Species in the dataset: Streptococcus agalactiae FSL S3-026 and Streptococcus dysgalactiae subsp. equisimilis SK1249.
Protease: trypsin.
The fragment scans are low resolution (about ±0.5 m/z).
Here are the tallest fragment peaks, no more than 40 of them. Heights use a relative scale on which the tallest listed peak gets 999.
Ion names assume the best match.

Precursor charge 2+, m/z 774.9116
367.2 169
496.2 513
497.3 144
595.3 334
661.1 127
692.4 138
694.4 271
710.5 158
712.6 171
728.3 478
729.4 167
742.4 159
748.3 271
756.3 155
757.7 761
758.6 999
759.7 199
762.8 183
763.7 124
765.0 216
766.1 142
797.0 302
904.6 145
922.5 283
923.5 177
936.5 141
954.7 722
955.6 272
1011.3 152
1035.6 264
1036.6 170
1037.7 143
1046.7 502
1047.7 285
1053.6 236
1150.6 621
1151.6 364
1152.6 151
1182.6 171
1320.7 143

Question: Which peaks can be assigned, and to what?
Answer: 367.2 = y3 +YGK | 496.2 = y4 +E | 595.3 = y5 +V | 694.4 = y6 +V | 922.5 = y8 +DI | 1035.6 = y9 +L | 1150.6 = y10 +D | 1320.7 = y12 +AV | 661.1 = y12^2 | 710.5 = y13^2 +V | 742.4 = b7 | 954.7 = b9 +IV | 1053.6 = b10 +V | 1182.6 = b11 +E | 936.5 = b9-18 | 497.3 = y4 iso1 | 923.5 = y8 iso1 | 955.6 = b9 iso1 | 1036.6 = y9 iso1 | 1151.6 = y10 iso1

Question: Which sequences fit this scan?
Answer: EVAVDLDIVVEYGK [99%]

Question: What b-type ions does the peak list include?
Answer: b7, b9, b10 and b11.